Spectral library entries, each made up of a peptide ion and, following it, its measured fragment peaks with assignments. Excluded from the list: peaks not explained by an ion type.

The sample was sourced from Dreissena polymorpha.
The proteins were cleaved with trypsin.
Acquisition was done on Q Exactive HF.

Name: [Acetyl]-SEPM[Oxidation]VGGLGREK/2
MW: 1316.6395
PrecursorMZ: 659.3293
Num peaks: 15
102.055 31 a1
129.102 73 y1-H2O
130.050 15 b1
147.112 20 y1
241.081 15 b2-H2O
489.274 18 y4
498.286 51 y10-CH4SO 2+
530.285 69 y10 2+
627.328 17 precursor-CH4SO 2+
699.377 7 y7-NH3
716.404 100 y7
815.476 63 y8
898.510 16 y9-CH4SO
995.560 30 y10-CH4SO
1059.562 24 y10
Match confidence: 0.99

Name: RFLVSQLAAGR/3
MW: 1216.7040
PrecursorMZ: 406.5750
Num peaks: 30
86.097 72 immonium L/I
101.071 24 immonium Q
112.087 9 immonium R-NH3
115.087 10 internal-AA-CO
120.081 40 immonium F
129.066 6 internal-AG
143.081 6 internal-AA
157.108 8 y1-H2O
158.092 24 y1-NH3
175.119 32 y1
185.128 6 internal-LA
198.087 4 internal-SQ-H2O
215.113 20 y2-NH3
216.097 9 internal-SQ
232.141 16 y2
286.150 15 y3-NH3
303.177 49 y3
374.215 100 y4
389.266 21 a3
417.261 67 b3
487.298 52 y5
488.338 28 a4
516.330 38 b4
575.366 4 a5
585.351 24 b5-H2O
598.333 16 y6-NH3
603.361 18 b5
702.388 6 y7
703.424 24 a6
731.419 48 b6
Match confidence: 0.99

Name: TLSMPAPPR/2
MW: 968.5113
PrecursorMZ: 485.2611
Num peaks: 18
70.066 37 immonium P
74.060 16 a1
86.097 80 immonium L/I
104.053 13 immonium M
112.087 10 immonium R-NH3
141.102 5 internal-PA-CO
169.097 10 internal-PA
175.119 30 y1
187.144 100 a2
215.139 34 b2
269.160 15 y5 2+
284.160 30 b3-H2O
302.171 24 b3
352.198 24 y3-NH3
369.228 21 y3
537.314 81 y5
668.355 4 y6
755.386 46 y7
Match confidence: 0.99